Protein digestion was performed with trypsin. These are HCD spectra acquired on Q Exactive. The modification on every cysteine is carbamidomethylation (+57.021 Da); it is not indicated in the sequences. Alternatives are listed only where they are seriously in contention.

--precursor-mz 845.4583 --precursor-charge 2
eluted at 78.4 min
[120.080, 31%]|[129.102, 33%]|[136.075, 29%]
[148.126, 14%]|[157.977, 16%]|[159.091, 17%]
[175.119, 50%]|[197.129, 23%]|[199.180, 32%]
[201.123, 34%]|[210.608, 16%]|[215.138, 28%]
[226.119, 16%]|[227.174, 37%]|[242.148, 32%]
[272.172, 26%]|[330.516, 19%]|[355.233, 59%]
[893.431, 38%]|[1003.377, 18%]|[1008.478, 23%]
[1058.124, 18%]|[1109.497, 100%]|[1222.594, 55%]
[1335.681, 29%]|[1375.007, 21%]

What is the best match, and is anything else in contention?
- LLQLITDEYESLPR (99%)

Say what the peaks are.
immonium Y (136.075), y1 (175.119), int IT-H2O (197.129), a2 (199.180), int SL (201.123), int IT (215.138), b2 (227.174), int LQ (242.148), y2 (272.172), b3 (355.233), y7 (893.431), y8 (1008.478), y9 (1109.497), y10 (1222.594), y11 (1335.681)

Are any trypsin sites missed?
Count: 0.